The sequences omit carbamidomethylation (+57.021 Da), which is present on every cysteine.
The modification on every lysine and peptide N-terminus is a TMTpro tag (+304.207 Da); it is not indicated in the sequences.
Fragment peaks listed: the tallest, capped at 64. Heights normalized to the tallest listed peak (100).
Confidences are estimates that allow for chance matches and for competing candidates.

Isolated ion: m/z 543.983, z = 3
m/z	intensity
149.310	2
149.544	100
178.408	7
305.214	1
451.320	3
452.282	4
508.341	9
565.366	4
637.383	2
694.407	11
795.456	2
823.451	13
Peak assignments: 305.214 cleaved tag | 451.320 y1 | 452.282 b1 | 508.341 y2 | 565.366 b2 | 637.383 y3 | 694.407 b3 | 795.456 a4 | 823.451 b4
Candidate: FLEELGEGK [almost certain]
Mods: only the fixed ones
Explained intensity: 30%
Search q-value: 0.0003
Protein: Double-stranded RNA-specific adenosine deaminase (ADAR, P55265)
Residues: 146-154
Protein's organism: Homo sapiens
Observed mass: 1628.927 Da
Order taken from the database: L5-G6

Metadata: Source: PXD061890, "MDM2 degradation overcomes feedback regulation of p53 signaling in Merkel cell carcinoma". Sample source (organism): Homo sapiens. The study tests whether degrading MDM2 (KTX-049, KT-253) activates p53 more potently than inhibiting it (DS-3032) in Merkel cell carcinoma. In this dataset, virus-positive MCC cell lines MKL-1 and WaGa were treated in triplicate with DMSO, KTX-049 or DS-3032 for 1 or 24 h. Their proteomes were profiled by TMT multiplexing, with each run being one fraction of a cell-line plex. Protease used: trypsin. Acquisition: HCD on Orbitrap Fusion Lumos.